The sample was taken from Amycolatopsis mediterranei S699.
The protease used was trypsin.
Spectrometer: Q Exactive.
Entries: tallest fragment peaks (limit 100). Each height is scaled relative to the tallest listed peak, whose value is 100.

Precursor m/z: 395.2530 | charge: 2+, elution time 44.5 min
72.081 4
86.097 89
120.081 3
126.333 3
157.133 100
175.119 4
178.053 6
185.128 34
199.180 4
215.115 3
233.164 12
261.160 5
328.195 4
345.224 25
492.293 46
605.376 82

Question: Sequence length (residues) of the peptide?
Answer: It contains 7 residues.

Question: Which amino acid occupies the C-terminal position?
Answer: R, that is, arginine.

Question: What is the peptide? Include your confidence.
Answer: AILFLGR
Reliability: very strong
Close rivals: none close

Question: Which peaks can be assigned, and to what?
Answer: 175.119 [y1], 345.224 [y3], 492.293 [y4], 605.376 [y5], 185.128 [b2], 215.115 [y2-NH3], 328.195 [y3-NH3], 157.133 [a2], 233.164 [internal LF-CO], 261.160 [internal LF], 86.097 [imm(L/I)], 120.081 [imm(F)]

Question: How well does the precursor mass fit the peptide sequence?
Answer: Taking 395.2527 as the calculated m/z, the error equals +0.7 ppm.

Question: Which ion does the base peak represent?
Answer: m/z 157.133 is identified as a2, representing the first 2 residues (AI), charge 1+, minus CO.